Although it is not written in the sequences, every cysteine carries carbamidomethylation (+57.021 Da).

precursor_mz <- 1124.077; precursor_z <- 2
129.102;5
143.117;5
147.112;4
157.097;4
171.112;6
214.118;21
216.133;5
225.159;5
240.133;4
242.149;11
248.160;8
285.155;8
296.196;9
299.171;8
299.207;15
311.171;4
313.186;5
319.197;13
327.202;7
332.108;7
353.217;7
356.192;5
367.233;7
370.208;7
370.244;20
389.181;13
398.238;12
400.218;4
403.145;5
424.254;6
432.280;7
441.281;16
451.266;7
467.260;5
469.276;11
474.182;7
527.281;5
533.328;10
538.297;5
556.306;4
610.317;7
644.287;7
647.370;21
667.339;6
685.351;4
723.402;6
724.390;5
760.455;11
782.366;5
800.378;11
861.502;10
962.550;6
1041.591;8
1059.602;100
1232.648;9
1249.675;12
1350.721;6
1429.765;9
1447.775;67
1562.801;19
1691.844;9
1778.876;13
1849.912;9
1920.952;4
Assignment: GVGLAASEDPTW[+3.9949]PTTLNTLATK
Confidence: probable, 90%
Elemental formula: C98H159N25O35
Calculated mass: 2246.1430 Da
Cleavages seen: 20 of 21
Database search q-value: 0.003
Residues the ladder does not order: G1-V2
Annotation:
129.102: a2
143.117: internal GL-CO
147.112: y1
157.097: b2
171.112: internal GL
214.118: b3
242.149: internal GLA
248.160: y2
299.207: a4
313.186: internal GLAA
319.197: y3
327.202: b4
332.108: internal SED
370.244: a5
389.181: internal PTW[+3.9949]
398.238: b5
400.218: internal NTLA
403.145: internal ASED
432.280: y4
441.281: a6
451.266: b6-H2O
469.276: b6
527.281: internal PTTLN
533.328: y5
538.297: b7-H2O
556.306: b7
647.370: y6
667.339: b8-H2O
685.351: b8
724.390: y13++
760.455: y7
782.366: b9-H2O
800.378: b9
861.502: y8
962.550: y9
1041.591: y10-H2O
1059.602: y10
1232.648: y11-NH3
1249.675: y11
1350.721: y12
1429.765: y13-H2O
1447.775: y13
1562.801: y14
1691.844: y15
1778.876: y16
1849.912: y17
1920.952: y18

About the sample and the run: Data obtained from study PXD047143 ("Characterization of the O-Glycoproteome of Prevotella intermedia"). Biological source: Prevotella intermedia ATCC 25611 = DSM 20706. Conditions of this sample: strain: ATCC 25611. The sample was digested using trypsin. Run on Orbitrap Fusion Lumos.